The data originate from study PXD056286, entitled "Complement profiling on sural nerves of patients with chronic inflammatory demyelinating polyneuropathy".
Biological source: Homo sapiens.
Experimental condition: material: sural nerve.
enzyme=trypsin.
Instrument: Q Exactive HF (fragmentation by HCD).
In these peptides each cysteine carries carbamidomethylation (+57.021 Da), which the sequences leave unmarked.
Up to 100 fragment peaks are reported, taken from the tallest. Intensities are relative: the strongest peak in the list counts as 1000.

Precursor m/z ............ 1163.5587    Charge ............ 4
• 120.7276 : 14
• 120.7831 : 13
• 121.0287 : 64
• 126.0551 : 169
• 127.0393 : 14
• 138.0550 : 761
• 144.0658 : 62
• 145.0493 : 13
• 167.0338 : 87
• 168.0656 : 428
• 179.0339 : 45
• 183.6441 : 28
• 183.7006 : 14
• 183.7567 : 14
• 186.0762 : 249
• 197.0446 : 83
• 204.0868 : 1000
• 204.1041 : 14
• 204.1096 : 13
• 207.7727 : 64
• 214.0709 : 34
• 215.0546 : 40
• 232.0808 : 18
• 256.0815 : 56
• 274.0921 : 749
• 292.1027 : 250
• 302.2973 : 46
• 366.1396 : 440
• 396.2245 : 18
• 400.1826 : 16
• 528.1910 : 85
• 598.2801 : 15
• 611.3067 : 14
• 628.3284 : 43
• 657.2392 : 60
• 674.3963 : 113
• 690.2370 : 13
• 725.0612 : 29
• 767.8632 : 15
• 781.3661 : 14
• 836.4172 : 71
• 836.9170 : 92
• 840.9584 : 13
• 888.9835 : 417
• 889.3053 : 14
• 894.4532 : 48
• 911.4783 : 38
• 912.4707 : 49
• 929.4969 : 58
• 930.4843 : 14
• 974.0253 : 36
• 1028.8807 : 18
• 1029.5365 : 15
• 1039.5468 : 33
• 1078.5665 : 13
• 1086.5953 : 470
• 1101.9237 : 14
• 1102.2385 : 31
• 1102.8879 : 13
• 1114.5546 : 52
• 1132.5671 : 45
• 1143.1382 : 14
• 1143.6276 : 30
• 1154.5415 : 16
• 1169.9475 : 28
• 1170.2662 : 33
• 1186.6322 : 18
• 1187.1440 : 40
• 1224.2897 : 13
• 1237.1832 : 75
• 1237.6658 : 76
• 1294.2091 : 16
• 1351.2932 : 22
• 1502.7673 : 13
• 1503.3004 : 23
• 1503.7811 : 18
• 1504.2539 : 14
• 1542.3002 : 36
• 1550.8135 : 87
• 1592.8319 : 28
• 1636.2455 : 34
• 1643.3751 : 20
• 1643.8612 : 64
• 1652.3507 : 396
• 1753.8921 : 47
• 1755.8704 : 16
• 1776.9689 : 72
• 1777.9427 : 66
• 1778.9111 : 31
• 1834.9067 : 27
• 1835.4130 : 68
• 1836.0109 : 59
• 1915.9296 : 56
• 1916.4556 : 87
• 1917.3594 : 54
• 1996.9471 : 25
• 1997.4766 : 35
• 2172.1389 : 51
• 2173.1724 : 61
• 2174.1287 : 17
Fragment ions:
  674.3963 y6
  1039.5468 y9
  1776.9689 y16
  888.9835 y16++
  974.0253 y18++
  2172.1389 y20
  1086.5953 y20++
  1143.1382 y21++
  1186.6322 y22++
  1237.1832 y23++
  628.3284 b6
  929.4969 b9
  1029.5365 y19-NH3++
  611.3067 b6-NH3
  911.4783 b9-H2O
  912.4707 b9-NH3
  138.0550 ox HexNAc fragment
  144.0658 ox HexNAc fragment
  168.0656 ox HexNAc-2H2O
  186.0762 ox HexNAc-H2O
  204.0868 ox HexNAc
  274.0921 ox NeuAc-H2O
  292.1027 ox NeuAc
  366.1396 ox HexHexNAc
  528.1910 ox Hex2HexNAc
  657.2392 ox HexHexNAcNeuAc
  1101.9237 Y1+++
  1550.8135 Y0++
  1652.3507 Y1++
  1753.8921 Y2++
  1834.9067 Y3++
  1915.9296 Y4++
  396.2245 internal IPQG
  400.1826 internal LDGN
  1187.1440 y22++ 13C
  1835.4130 Y3++ 13C
Best hit: IADTN(HexNAc3Hex4NeuAc1)ITSIPQGLPPSLTELHLDGNKISR selected as M+2
ID confidence: 0.90
Alternatives: none close
Modifications: an N-glycan of composition HexNAc3Hex4NeuAc1 on N5
Monoisotopic mass: 4648.2013 Da
Share of listed intensity explained: 74%
Backbone bonds with an ion: 8 of 28
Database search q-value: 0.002
Protein match: Decorin (DCN, P07585)
Protein positions: 207-235
Taxon: Homo sapiens
Observed mass: 4650.206 Da (M+2 peak)
Order taken from the database: I1-I6, P10-Q11, G12-L13, P14-L20, H21-D23, G24-R29